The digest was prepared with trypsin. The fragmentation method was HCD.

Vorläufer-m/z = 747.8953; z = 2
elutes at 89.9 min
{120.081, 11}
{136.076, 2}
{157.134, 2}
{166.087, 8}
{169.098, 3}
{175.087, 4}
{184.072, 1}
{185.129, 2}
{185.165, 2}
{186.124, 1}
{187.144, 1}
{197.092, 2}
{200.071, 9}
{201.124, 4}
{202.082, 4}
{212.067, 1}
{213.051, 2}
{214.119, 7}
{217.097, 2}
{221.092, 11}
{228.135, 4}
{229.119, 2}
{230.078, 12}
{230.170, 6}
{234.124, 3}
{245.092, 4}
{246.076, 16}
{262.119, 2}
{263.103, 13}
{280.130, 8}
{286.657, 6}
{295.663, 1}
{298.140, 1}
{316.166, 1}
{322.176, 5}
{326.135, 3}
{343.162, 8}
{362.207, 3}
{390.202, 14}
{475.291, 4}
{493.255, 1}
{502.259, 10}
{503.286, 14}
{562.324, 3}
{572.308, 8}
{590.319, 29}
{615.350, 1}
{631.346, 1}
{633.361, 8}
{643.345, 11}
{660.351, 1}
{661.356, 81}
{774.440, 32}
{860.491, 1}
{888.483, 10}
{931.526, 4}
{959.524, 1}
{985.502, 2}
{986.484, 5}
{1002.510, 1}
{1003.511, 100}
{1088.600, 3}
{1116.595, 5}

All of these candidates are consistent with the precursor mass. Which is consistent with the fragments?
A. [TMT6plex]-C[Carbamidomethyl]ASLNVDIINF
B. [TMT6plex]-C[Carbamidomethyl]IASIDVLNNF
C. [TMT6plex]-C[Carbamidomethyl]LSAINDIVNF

Candidate C. Matched b and y fragment ions: 4 for A, 6 for B and 10 for C.

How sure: very strong, 99%
Ion assignments:
120.081,immonium F
157.134,internal AI-CO
166.087,y(1)
185.129,internal AI
186.124,internal VN-CO
201.124,internal LS
202.082,internal ND-CO
214.119,internal VN
228.135,internal IN
229.119,internal DI
230.078,internal ND
230.170,intact tag
262.119,y(2)-H2O
263.103,y(2)-NH3
280.130,y(2)
343.162,internal IND
362.207,a(1)
390.202,b(1)
475.291,a(2)
503.286,b(2)
562.324,a(3)
572.308,b(3)-H2O
590.319,b(3)
633.361,a(4)
643.345,b(4)-H2O
661.356,b(4)
774.440,b(5)
860.491,a(6)
888.483,b(6)
985.502,b(7)-H2O
986.484,b(7)-NH3
1003.511,b(7)
1088.600,a(8)
1116.595,b(8)